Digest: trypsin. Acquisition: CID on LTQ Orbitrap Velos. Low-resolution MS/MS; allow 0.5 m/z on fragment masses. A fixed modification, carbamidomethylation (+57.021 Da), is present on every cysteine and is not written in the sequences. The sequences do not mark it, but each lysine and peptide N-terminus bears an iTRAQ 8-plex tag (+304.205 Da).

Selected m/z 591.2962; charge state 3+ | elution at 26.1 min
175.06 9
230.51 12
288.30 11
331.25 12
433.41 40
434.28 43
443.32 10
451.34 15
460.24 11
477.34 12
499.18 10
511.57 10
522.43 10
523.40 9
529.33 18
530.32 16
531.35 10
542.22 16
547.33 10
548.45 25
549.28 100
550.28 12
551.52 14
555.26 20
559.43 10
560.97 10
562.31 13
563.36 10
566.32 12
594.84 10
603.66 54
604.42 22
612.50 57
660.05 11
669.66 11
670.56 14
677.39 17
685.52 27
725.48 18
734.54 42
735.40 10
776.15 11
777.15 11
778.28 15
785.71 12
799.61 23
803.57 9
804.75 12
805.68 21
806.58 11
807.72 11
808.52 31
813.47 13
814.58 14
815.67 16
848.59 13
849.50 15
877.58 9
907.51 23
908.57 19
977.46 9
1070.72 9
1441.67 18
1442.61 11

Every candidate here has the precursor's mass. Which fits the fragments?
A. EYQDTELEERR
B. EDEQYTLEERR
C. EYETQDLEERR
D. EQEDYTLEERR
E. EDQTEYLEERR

(E)
Count the b and y ions that match: 10 for A, 14 for B, 10 for C, 12 for D and 16 for E.

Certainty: 0.99
Identified fragments: y1 at 175.06; y2 at 331.25; y3 at 460.24; y6++ at 433.41; y8++ at 548.45; y9++ at 612.50; b1 at 434.28; b2 at 549.28; b3 at 677.39; b4 at 778.28; b5 at 907.51; b9 at 1441.67; b10++ at 799.61; y7-NH3 at 977.46; b2 iso1 at 550.28; b9 iso1 at 1442.61